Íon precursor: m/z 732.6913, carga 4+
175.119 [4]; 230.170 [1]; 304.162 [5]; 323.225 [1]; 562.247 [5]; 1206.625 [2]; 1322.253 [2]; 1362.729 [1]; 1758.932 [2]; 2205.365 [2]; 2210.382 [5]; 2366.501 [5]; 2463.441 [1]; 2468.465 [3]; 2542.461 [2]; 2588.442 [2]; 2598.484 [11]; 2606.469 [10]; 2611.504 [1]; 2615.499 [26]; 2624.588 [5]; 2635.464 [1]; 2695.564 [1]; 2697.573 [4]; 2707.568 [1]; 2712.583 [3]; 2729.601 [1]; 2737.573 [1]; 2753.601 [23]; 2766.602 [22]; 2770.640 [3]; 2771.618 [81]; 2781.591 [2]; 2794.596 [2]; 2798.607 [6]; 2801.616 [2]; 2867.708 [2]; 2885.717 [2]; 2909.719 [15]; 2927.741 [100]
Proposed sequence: (tmtpro)-K(tmtpro)K(tmtpro)PLGERPK(tmtpro)DEEER, probability 90%
PTMs: a TMTpro tag on the N-terminus, a TMTpro tag on K1, a TMTpro tag on K2 and a TMTpro tag on K9
Chemical formula: C104[13C]28H223N27[15N]8O37
Matched intensity: 35%
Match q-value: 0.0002
Protein match: La-related protein 7 (Larp7, Q5XI01)
Neutral mass: 2926.736 Da
Identified fragments:
175.119 [4] = y1; 230.170 [1] = n/a; 304.162 [5] = y2; 323.225 [1] = n/a; 562.247 [5] = y4; 1206.625 [2] = y7; 1322.253 [2] = n/a; 1362.729 [1] = y8; 1758.932 [2] = y12; 2205.365 [2] = n/a; 2210.382 [5] = n/a; 2366.501 [5] = b10; 2463.441 [1] = n/a; 2468.465 [3] = n/a; 2542.461 [2] = n/a; 2588.442 [2] = n/a; 2598.484 [11] = n/a; 2606.469 [10] = n/a; 2611.504 [1] = n/a; 2615.499 [26] = n/a; 2624.588 [5] = b12; 2635.464 [1] = n/a; 2695.564 [1] = n/a; 2697.573 [4] = n/a; 2707.568 [1] = n/a; 2712.583 [3] = n/a; 2729.601 [1] = n/a; 2737.573 [1] = n/a; 2753.601 [23] = n/a; 2766.602 [22] = n/a; 2770.640 [3] = n/a; 2771.618 [81] = n/a; 2781.591 [2] = n/a; 2794.596 [2] = n/a; 2798.607 [6] = n/a; 2801.616 [2] = n/a; 2867.708 [2] = n/a; 2885.717 [2] = n/a; 2909.719 [15] = n/a; 2927.741 [100] = parent

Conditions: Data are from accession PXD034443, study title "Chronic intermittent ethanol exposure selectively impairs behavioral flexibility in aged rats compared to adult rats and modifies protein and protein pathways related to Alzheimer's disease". Species: Rattus norvegicus. Experimental condition: material: hippocampus; time: young adult (8 weeks old at start); tmt mix: ethanol gavage and water gavage rats; fraction: 13. Digest: trypsin. Recorded on Q Exactive HF.